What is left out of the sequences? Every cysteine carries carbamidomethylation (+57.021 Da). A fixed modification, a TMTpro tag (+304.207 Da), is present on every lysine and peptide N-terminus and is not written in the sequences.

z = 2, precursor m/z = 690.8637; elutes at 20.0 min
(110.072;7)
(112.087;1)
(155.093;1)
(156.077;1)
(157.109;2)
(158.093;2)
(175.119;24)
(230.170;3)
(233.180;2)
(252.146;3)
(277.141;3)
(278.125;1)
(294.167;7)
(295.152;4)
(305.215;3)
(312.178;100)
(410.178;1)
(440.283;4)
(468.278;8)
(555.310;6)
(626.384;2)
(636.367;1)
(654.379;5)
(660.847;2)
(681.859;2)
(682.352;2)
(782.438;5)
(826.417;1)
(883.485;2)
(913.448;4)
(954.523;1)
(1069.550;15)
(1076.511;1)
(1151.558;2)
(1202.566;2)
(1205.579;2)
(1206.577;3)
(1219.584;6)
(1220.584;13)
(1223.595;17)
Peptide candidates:
1) YSVQTADHR [confident]
Modifications: only the fixed ones
Molecular formula: C53[13C]7H94N16[15N]2O19
Theoretical neutral mass: 1379.7118 Da
Share of listed intensity explained: 77%
From protein: Fascin (FSCN1, Q16658)
Species: Homo sapiens
Order not shown by the fragments: none
Fragment annotation: 175.119 is y1 +R; 312.178 is y2 +H; 826.417 is y7; 913.448 is y8 +S; 468.278 is b1 +Y; 555.310 is b2 +S; 654.379 is b3 +V; 782.438 is b4 +Q; 883.485 is b5 +T; 954.523 is b6 +A; 1069.550 is b7 +D; 157.109 is y1-H2O; 158.093 is y1-NH3; 294.167 is y2-H2O; 295.152 is y2-NH3; 410.178 is y3-NH3; 636.367 is b3-H2O; 440.283 is a1; 626.384 is a3; 681.859 is precursor-H2O 2+; 682.352 is precursor-NH3 2+; 110.072 is immonium H; 112.087 is immonium R-NH3; 305.215 is tag ion

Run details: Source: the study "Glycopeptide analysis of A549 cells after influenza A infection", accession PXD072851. Sample conditions: organism: Homo sapiens; influenza A virus; strain: A549; material: cells; fraction: F13. Protease: trypsin. Fragmentation: HCD.